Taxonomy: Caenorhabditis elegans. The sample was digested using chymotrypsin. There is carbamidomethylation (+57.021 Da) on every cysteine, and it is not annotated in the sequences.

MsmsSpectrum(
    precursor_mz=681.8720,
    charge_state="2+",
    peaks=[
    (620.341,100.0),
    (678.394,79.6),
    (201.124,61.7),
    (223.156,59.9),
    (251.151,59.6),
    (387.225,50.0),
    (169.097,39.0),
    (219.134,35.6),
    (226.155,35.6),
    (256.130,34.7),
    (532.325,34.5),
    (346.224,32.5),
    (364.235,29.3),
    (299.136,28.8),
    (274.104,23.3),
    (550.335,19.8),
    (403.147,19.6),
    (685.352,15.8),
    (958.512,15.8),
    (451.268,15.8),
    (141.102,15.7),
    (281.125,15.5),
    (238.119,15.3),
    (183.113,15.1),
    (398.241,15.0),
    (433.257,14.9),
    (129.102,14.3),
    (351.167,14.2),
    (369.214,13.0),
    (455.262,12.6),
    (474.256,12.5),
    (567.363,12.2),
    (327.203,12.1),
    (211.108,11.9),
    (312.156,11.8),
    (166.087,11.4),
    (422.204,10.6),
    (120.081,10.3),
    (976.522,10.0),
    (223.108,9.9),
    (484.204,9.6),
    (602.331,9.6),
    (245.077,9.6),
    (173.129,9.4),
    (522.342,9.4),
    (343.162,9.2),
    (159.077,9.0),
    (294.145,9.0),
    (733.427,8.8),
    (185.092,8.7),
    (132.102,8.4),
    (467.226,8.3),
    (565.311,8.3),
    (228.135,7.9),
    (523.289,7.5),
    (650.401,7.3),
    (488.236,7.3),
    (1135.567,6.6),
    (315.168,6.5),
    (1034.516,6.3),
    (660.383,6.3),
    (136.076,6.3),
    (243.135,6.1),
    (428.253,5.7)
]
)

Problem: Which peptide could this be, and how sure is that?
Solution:
* HIISVQPNSPASL | 99%

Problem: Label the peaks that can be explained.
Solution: 678.394 -> b6, 201.124 -> y2-H2O, 223.156 -> a2, 251.151 -> b2, 387.225 -> y4, 169.097 -> internal PA, 219.134 -> y2, 256.130 -> internal SPA, 532.325 -> b5-H2O, 346.224 -> b3-H2O, 364.235 -> b3, 299.136 -> internal PNS, 550.335 -> b5, 685.352 -> y7, 958.512 -> b9-H2O, 451.268 -> b4, 141.102 -> internal PA-CO, 281.125 -> internal PNS-H2O, 238.119 -> internal SPA-H2O, 433.257 -> b4-H2O, 369.214 -> y4-H2O, 474.256 -> y5, 976.522 -> b9, 522.342 -> a5, 343.162 -> internal SPAS, 159.077 -> internal AS, 185.092 -> internal SP, 132.102 -> y1, 467.226 -> internal PNSPA, 228.135 -> internal VQ, 650.401 -> a6, 315.168 -> internal SVQ, 660.383 -> b6-H2O, 428.253 -> internal ISVQ

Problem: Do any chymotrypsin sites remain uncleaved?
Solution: Zero missed sites.